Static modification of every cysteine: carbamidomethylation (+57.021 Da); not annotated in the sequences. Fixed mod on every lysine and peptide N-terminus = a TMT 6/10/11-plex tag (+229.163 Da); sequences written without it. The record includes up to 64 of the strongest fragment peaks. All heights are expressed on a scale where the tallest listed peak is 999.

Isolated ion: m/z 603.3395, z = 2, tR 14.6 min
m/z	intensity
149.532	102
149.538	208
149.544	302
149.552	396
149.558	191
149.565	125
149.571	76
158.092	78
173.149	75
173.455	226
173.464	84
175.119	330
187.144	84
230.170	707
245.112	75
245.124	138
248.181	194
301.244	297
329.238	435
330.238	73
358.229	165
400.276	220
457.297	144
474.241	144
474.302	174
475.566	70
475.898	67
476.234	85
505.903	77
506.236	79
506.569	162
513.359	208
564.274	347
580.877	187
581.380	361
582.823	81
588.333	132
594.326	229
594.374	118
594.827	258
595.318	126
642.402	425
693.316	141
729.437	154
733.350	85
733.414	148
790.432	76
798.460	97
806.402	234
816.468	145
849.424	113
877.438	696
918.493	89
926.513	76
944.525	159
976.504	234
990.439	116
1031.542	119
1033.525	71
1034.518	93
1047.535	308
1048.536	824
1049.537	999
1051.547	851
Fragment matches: y1+ +R 175.119 | y5+ 564.274 | y6+ +E 693.316 | y7+ +L 806.402 | y8+ +A 877.438 | b1+ +V 329.238 | b2+ +A 400.276 | b3+ +L 513.359 | b4+ +E 642.402 | b5+ +S 729.437 | b6+ +S 816.468 | b7+ +Q 944.525 | y1-NH3+ 158.092 | y2-NH3+ 245.124 | b6-H2O+ 798.460 | b7-H2O+ 926.513 | a1+ 301.244 | p-NH3++ 594.827 | tag ion 230.170
Assignment: VALESSQSR
Reliability: high, 99%
Formula: C47[13C]4H89N14[15N]O18
Calculated monoisotopic mass: 1204.6615 Da
Error: +2.5 ppm
Bonds covered: 8 of 8
Protein match: Coiled-coil domain-containing protein 27 (CCDC27, Q2M243)
Protein positions: 573-581
Organism: Homo sapiens
Precursor neutral mass: 1204.664 Da
Probably co-isolated: QVFEGQNR, 2+, precursor 603.83. Ions: b2+ 457.297 | y4+ 474.241 | b5+ 790.432 | y7+ 849.424 | b6+ 918.493

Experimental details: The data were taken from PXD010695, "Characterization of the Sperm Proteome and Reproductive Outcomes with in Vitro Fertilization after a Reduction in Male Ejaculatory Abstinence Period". Organism of origin: Homo sapiens. Sample conditions: material: sperm from semen; clinical group: normal. Enzymatic digestion was performed using trypsin. The instrument in this experiment was Orbitrap Fusion; ions were fragmented by HCD.